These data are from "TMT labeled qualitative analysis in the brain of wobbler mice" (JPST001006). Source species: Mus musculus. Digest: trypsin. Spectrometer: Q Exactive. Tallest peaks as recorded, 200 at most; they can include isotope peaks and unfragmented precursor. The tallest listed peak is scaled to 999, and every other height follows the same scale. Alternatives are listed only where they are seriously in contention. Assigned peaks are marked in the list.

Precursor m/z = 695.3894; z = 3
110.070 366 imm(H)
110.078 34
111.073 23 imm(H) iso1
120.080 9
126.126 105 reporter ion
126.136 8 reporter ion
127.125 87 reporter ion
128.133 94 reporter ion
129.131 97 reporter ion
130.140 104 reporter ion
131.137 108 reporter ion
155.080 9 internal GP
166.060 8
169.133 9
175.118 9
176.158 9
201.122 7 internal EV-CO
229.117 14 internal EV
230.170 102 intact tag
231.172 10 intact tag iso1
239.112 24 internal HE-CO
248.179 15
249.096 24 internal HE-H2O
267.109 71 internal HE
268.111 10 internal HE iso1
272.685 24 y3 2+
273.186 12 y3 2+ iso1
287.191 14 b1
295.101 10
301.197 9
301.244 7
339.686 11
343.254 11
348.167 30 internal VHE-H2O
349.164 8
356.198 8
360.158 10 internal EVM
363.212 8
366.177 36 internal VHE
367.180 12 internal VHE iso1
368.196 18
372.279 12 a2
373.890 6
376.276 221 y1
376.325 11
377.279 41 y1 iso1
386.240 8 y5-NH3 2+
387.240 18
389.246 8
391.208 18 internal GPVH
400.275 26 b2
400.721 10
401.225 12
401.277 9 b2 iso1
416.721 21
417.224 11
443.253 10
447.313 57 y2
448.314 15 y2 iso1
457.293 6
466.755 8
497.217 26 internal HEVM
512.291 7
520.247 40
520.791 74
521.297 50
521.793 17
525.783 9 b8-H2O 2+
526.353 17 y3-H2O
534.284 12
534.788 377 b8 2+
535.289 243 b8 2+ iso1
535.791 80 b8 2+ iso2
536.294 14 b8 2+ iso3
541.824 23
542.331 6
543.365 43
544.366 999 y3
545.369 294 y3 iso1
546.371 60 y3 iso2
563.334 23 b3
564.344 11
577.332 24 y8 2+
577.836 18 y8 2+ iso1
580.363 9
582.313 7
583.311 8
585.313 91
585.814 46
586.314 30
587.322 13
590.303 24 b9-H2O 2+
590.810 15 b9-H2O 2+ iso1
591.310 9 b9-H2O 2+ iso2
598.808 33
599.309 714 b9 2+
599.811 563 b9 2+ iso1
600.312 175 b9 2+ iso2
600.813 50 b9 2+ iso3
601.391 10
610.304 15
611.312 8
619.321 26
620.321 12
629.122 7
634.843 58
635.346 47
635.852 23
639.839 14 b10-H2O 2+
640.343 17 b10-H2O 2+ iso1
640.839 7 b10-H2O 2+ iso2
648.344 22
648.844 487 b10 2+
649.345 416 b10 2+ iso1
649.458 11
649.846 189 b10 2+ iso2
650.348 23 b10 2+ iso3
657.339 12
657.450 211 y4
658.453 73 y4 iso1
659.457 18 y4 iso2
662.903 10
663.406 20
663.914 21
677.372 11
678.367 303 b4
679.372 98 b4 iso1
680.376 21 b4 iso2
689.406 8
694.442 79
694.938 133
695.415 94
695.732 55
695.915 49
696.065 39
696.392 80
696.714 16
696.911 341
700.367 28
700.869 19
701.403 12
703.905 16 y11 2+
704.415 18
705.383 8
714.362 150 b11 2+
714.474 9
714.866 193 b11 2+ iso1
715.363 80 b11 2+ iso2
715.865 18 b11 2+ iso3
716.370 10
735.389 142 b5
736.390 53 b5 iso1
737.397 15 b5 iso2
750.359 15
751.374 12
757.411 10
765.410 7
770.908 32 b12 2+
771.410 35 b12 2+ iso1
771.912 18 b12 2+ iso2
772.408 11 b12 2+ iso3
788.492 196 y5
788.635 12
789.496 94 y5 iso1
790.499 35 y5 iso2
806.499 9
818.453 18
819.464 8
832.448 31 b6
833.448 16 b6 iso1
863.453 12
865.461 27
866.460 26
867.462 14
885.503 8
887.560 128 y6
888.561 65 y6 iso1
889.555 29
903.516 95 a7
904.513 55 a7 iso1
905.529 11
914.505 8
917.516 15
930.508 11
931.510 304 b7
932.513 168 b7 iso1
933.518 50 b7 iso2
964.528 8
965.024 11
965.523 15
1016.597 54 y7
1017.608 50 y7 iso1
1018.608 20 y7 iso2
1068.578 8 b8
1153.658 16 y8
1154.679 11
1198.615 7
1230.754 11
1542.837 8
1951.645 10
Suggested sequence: [TMT6plex]-GLYDGPVHEVMLPAK[TMT6plex], probability 99%
Mods: a TMT 6/10/11-plex tag on the N-terminus and a TMT 6/10/11-plex tag on K15
Molecular formula: C90[13C]8H156N20[15N]2O25S
Error: -3.7 ppm
Share of listed intensity explained: 79%
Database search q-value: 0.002
Protein match: Dihydropyrimidinase-related protein 4 (Dpysl4, O35098)
Protein positions: 497-511